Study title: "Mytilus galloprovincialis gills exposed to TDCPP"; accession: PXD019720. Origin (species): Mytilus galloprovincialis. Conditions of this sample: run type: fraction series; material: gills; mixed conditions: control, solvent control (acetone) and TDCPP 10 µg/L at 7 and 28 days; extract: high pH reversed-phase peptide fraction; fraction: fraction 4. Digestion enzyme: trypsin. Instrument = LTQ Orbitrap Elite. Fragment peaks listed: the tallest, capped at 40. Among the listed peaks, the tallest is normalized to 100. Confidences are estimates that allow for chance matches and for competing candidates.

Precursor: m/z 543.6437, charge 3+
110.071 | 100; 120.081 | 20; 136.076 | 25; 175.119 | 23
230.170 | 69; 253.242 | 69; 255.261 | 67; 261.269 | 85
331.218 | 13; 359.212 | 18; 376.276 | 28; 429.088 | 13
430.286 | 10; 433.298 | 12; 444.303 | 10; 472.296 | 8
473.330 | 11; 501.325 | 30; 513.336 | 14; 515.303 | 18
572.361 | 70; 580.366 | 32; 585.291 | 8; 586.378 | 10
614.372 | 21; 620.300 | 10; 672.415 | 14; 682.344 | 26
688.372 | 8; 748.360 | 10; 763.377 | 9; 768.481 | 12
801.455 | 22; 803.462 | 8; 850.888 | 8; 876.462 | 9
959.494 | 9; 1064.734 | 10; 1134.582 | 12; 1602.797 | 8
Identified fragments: b4 572.361, tag ion 230.170, b3 501.325, y1 175.119, b1 331.218, b6 768.481, a3 473.330, y6 620.300, y7 748.360, b2 430.286
Likeliest peptide: [TMT6plex]-TVAAPVLQTSEAGR 0.99
Modifications: a TMT 6/10/11-plex tag on the N-terminus | Molecular formula: C67[13C]4H122N19[15N]O23 | Calculated monoisotopic mass: 1627.9096 Da | Bonds covered: 8 of 13 | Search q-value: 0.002 | Protein's organism: Mytilus galloprovincialis | Measured neutral mass: 1627.909 Da